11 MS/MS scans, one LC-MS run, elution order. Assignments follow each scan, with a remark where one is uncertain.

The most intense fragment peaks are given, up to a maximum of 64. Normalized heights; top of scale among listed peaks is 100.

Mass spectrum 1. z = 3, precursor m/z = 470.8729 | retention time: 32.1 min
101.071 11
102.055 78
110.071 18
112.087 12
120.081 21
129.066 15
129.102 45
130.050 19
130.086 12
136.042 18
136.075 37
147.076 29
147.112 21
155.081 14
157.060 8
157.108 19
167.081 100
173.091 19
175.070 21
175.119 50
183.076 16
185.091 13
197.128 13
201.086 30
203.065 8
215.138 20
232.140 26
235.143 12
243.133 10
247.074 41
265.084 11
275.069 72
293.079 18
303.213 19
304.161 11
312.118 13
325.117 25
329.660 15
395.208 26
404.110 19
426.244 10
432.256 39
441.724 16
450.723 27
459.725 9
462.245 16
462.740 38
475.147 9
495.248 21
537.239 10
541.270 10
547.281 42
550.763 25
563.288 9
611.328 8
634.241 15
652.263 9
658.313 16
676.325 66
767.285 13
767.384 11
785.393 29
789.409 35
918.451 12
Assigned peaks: 147.112 = y1 +K; 303.213 = y2 +R; 432.256 = y3 +E; 547.281 = y4 +D; 676.325 = y5 +E; 789.409 = y6 +L; 395.208 = y6^2; 918.451 = y7 +E; 459.725 = y7^2; 495.248 = y8^2 +A; 293.079 = b2 +EM[Dioxidation]; 129.102 = y1-H2O; 130.086 = y1-NH3; 658.313 = y5-H2O; 329.660 = y5-H2O^2; 450.723 = y7-H2O^2; 550.763 = y9-H2O^2; 275.069 = b2-H2O; 404.110 = b3-H2O; 475.147 = b4-H2O; 102.055 = a1; 265.084 = a2; 173.091 = internal EA-CO; 183.076 = internal EA-H2O; 201.086 = internal EA; 215.138 = internal EL-CO; 243.133 = internal EL; 112.087 = immonium R-NH3
Candidate peptides:
1. EM[Dioxidation]EAELEDERK (confidence 90%)
Formula: C55H91N15O26S; Matched intensity: 50%; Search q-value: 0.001; Precursor neutral mass: 1409.597 Da

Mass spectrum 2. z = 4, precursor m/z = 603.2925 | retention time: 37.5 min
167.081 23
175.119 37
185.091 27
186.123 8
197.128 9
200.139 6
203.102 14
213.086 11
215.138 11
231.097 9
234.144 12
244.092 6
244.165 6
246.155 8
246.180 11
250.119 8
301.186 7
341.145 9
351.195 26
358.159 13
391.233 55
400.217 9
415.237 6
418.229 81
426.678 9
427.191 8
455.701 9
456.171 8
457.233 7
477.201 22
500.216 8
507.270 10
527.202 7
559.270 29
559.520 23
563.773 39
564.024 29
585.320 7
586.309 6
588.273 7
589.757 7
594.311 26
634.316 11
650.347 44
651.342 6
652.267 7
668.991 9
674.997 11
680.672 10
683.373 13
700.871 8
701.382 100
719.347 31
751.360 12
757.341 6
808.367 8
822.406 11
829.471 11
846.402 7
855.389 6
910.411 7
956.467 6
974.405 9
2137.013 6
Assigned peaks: 234.144 = y2 +SK; 418.229 = y4 +PS; 701.382 = y7 +PSV; 351.195 = y7^2; 829.471 = y8 +K; 415.237 = y8^2; 650.347 = y13^2; 700.871 = y14^2 +T; 956.467 = y19^2; 680.672 = y20^3 +Q; 751.360 = y22^3 +PD; 563.773 = y22^4; 855.389 = b17^2; 400.217 = y4-H2O; 683.373 = y7-H2O; 2137.013 = y21-H2O; 341.145 = internal PDQ; 427.191 = internal STHT; 456.171 = internal PDQN[Deamidated]; 564.024 = y22^4 iso1
Candidate peptides:
1. ASPDQN[Deamidated]ASTHTPQSSAKPSVPSSK (confidence 80%)
Precursor neutral mass: 2409.141 Da

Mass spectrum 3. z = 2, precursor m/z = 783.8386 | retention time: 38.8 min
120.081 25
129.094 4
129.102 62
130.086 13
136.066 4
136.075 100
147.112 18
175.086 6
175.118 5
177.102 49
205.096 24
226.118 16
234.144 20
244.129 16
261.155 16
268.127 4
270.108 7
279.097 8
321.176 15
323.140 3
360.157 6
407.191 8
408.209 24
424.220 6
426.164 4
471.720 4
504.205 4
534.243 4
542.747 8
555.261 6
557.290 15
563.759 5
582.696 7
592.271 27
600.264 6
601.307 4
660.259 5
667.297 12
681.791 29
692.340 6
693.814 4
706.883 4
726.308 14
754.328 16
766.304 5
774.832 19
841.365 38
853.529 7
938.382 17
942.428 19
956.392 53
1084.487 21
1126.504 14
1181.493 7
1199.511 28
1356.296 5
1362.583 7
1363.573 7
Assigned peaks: 147.112 = y1 +K; 234.144 = y2 +S; 321.176 = y3 +S; 408.209 = y4 +S; 667.297 = y6 +GW[Oxidation]; 754.328 = y7 +S; 841.365 = y8 +S; 956.392 = y9 +D; 1084.487 = y10 +K; 542.747 = y10^2; 1199.511 = y11 +D; 600.264 = y11^2; 1362.583 = y12 +Y; 681.791 = y12^2; 205.096 = b2 +GF; 726.308 = b6; 129.102 = y1-H2O; 130.086 = y1-NH3; 592.271 = y5-H2O; 938.382 = y9-H2O; 1181.493 = y11-H2O; 177.102 = a2; 774.832 = p-H2O^2; 244.129 = internal DK; 279.097 = internal YD; 407.191 = internal YDK; 426.164 = internal FYD; 120.081 = immonium F; 136.075 = immonium Y
Candidate peptides:
1. GFYDKDSSGW[Oxidation]SSSK (confidence 75%)
Precursor neutral mass: 1565.663 Da

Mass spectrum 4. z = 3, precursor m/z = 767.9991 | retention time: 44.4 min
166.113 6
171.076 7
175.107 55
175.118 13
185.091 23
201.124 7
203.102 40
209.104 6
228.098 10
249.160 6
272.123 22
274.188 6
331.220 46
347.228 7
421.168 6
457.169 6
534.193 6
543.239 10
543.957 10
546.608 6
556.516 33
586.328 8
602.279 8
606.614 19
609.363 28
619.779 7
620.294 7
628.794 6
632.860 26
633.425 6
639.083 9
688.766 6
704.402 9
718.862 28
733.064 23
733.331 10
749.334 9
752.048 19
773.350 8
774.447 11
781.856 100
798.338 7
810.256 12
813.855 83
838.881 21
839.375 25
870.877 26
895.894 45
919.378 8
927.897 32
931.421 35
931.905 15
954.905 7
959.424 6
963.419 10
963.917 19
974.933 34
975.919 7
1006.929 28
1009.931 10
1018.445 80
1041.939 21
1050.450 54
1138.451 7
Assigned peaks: none made
Candidate peptides: not identified
Precursor neutral mass: 2300.975 Da

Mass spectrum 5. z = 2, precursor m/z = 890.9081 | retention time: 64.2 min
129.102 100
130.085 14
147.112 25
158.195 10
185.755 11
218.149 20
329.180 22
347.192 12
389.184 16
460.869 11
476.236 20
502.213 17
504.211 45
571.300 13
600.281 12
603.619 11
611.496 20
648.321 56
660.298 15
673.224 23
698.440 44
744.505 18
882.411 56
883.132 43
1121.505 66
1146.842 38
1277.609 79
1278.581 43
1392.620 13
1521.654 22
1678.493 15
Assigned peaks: 147.112 = y1 +K; 218.149 = y2 +A; 347.192 = y3 +E; 476.236 = y4 +E; 648.321 = y6 +TA; 1121.505 = y10; 1277.609 = y12 +GV; 1392.620 = y13 +D; 1521.654 = y14 +E; 389.184 = b3 +KME; 504.211 = b4 +D; 660.298 = b6 +GV; 129.102 = y1-H2O; 130.085 = y1-NH3; 329.180 = y3-H2O; 882.411 = p-NH3^2
Candidate peptides:
1. KMEDGVGC[Carbamidomethyl]LE[Methyl]TAEEAK (confidence 85%)
Formula: C72H121N19O29S2; Matched intensity: 64%; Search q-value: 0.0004; Precursor neutral mass: 1779.802 Da

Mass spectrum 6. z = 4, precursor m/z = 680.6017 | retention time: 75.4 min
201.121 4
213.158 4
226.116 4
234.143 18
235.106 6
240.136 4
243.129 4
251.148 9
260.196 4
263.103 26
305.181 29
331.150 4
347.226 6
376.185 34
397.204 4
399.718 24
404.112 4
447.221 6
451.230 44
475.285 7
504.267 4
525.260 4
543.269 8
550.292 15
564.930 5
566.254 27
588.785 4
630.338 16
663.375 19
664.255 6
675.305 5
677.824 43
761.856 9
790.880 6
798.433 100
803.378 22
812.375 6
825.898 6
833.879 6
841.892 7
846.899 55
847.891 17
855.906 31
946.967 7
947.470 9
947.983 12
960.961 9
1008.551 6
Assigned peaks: 260.196 = y2 +LK; 630.338 = y6; 798.433 = y8 +PA; 399.718 = y8^2; 1008.551 = y10 +PI; 677.824 = b11^2; 761.856 = b13^2 +PA; 812.375 = b14^2 +T; 855.906 = b15^2 +S; 960.961 = b17^2 +PI; 803.378 = b14-H2O^2; 846.899 = b15-H2O^2; 201.121 = internal TV; 397.204 = internal PEGL
Candidate peptides:
1. NEREPDRQETVPATSPIPASPEGLK with an M+1 precursor (confidence 85%)
Formula: C115H188N34O42; Matched intensity: 47%; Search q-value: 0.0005; Precursor neutral mass: 2718.378 Da (M+1 peak)

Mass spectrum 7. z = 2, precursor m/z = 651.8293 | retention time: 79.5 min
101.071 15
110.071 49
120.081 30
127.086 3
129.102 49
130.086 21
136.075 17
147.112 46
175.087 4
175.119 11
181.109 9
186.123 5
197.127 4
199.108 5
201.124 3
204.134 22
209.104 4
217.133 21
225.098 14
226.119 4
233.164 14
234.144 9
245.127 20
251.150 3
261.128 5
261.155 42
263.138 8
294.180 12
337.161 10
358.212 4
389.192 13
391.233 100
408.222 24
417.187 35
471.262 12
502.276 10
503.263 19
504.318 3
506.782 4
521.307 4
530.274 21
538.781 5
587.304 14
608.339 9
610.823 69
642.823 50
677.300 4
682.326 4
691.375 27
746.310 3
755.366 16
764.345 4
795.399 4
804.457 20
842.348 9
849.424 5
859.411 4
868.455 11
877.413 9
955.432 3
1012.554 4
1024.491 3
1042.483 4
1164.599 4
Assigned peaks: 147.112 = y1 +K; 204.134 = y2 +G; 261.155 = y3 +G; 408.222 = y4 +F; 521.307 = y5 +L; 608.339 = y6 +S; 755.366 = y7 +M[Oxidation]; 868.455 = y8 +L; 503.263 = y9^2 +H; 538.781 = y10^2 +A; 587.304 = y11^2 +P; 129.102 = y1-H2O; 130.086 = y1-NH3; 186.123 = y2-H2O; 691.375 = y7-CH4SO; 804.457 = y8-CH4SO; 471.262 = y9-CH4SO^2; 1012.554 = y10-CH4SO; 506.782 = y10-CH4SO^2; 417.187 = b4-H2O; 530.274 = b5-H2O; 677.300 = b6-H2O; 764.345 = b7-H2O; 877.413 = b8-H2O; 1024.491 = b9-H2O; 199.108 = a2; 642.823 = p-H2O^2; 181.109 = internal AH-CO; 201.124 = internal SL; 209.104 = internal AH; 251.150 = internal HL; 261.128 = internal LM[Oxidation]; 110.071 = immonium H; 120.081 = immonium F
Candidate peptides:
1. EPAHLM[Oxidation]SLFGGK (confidence 99%)
Formula: C58H91N15O17S; Matched intensity: 59%; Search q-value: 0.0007; Precursor neutral mass: 1301.644 Da

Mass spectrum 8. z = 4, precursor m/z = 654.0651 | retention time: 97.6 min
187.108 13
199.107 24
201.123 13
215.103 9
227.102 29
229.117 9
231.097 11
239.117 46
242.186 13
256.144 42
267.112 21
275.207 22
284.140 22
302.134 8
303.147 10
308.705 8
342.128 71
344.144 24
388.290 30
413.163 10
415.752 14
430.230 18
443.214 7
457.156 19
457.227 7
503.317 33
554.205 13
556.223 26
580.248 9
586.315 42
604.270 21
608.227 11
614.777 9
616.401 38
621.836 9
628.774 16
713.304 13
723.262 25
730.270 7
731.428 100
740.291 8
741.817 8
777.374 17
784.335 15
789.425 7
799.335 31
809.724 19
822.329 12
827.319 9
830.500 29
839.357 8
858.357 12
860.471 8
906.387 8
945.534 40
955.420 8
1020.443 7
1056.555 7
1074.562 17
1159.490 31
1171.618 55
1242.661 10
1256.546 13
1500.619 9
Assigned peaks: 275.207 = y2 +KK; 388.290 = y3 +L; 503.317 = y4 +D; 616.401 = y5 +L; 308.705 = y5^2; 731.428 = y6 +D; 830.500 = y7 +V; 415.752 = y7^2; 945.534 = y8 +D; 1074.562 = y9 +E; 1171.618 = y10 +P; 586.315 = y10^2; 1242.661 = y11 +A; 621.836 = y11^2; 777.374 = y20^3; 809.724 = y21^3 +P; 284.140 = b2 +WP; 740.291 = b6; 839.357 = b7 +V; 1056.555 = y9-H2O; 713.304 = b12-NH3^2; 256.144 = a2; 187.108 = internal DV-CO; 199.107 = internal PE-CO; 201.123 = internal DL-CO; 215.103 = internal DV; 227.102 = internal PE; 229.117 = internal DL; 231.097 = internal TE; 242.186 = internal LK; 302.134 = internal TEA; 303.147 = internal C[Propionamide]K; 342.128 = internal PED; 344.144 = internal EDV; 430.230 = internal KTEA; 443.214 = internal DVDL; 457.156 = internal PEDD; 457.227 = internal DLDL; 554.205 = internal PPEDD; 556.223 = internal PEDDV; 730.270 = internal PEDDVC[Propionamide]
Candidate peptides:
1. WPPEDDVC[Propionamide]KTEAPEDVDLDLKK (confidence 70%)
Precursor neutral mass: 2612.231 Da

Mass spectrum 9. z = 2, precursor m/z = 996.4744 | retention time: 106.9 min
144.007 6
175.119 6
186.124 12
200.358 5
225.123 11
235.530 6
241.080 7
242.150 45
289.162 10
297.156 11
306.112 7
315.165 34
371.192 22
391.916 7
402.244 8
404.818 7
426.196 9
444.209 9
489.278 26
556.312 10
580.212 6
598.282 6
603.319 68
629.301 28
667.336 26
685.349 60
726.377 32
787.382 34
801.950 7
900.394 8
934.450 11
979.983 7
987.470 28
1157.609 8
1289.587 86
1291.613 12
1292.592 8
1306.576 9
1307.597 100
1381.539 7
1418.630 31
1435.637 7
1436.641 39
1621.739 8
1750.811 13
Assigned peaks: 175.119 = y1 +R; 289.162 = y3 +GG; 402.244 = y4 +L; 489.278 = y5 +S; 603.319 = y6 +N; 1307.597 = y11; 1436.641 = y12 +E; 1621.739 = y14 +GK; 1750.811 = y15 +E; 242.150 = b2 +IQ; 371.192 = b3 +E; 556.312 = b5 +GK; 685.349 = b6 +E; 787.382 = y7-H2O; 934.450 = y8-H2O; 1289.587 = y11-H2O; 1418.630 = y12-H2O; 225.123 = b2-NH3; 667.336 = b6-H2O; 987.470 = p-H2O^2; 186.124 = internal GK; 297.156 = internal EGK-H2O; 315.165 = internal EGK; 444.209 = internal EGKE
Candidate peptides:
1. IQEGKEPEEFW[Oxidation]NSLGGR (confidence 75%)
Precursor neutral mass: 1990.934 Da

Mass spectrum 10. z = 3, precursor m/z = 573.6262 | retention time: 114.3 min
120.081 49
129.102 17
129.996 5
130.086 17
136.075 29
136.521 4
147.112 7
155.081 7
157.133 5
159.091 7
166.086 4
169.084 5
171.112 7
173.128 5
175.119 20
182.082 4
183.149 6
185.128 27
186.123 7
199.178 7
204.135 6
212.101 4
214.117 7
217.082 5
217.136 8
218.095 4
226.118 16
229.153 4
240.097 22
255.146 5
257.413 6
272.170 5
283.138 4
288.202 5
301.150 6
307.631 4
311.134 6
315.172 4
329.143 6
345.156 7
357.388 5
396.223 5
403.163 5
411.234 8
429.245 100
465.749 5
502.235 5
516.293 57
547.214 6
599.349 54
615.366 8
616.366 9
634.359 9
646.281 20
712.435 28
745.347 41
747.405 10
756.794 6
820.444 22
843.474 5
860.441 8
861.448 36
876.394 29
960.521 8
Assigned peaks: none made
Candidate peptides: no reliable match
Precursor neutral mass: 1717.857 Da

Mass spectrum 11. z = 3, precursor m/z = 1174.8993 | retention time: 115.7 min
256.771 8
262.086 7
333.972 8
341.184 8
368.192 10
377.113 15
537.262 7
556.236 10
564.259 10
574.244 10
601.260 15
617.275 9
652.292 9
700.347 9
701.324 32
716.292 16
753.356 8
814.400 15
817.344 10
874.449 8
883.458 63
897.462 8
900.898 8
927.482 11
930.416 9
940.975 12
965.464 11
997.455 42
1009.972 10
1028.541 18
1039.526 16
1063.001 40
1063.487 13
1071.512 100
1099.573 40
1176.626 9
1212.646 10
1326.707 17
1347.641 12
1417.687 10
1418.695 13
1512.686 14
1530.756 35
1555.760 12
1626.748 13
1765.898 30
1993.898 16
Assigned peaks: 564.259 = y5; 701.324 = y6 +H; 814.400 = y7 +L; 927.482 = y8 +L; 1028.541 = y9 +T; 1099.573 = y10 +A; 1212.646 = y11 +I; 1326.707 = y12 +N; 1555.760 = y14 +ND; 1765.898 = y16 +PL; 883.458 = y16^2; 940.975 = y17^2 +D; 1071.512 = y19^2 +NM[Oxidation]; 874.449 = y16-H2O^2; 1063.001 = y19-NH3^2; 617.275 = b10-H2O^2; 262.086 = internal NM[Oxidation]; 377.113 = internal NM[Oxidation]D
Candidate peptides:
1. VDYKADEWLMKNM[Oxidation]DPLNDNIATLLHQSSDK with an M+2 precursor (confidence 50%)
2. VDYKADEWLM[Oxidation]KNMDPLNDNIATLLHQSSDK with an M+2 precursor (confidence 25%)
3. VDYKADEW[Oxidation]LMKNMDPLNDNIATLLHQSSDK with an M+2 precursor (confidence 10%)
Precursor neutral mass: 3521.676 Da (M+2 peak)

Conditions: The sample derives from Mus musculus. Sample details: strain: Pkd1 flox/flox; Pax8rtTA; TetOCre; material: primary kidney cell culture; extract: anti-Anks3 immunoprecipitate, 75 kDa gel band. Protease for the digest: trypsin. Tandem mass spectra were obtained on Q Exactive Plus.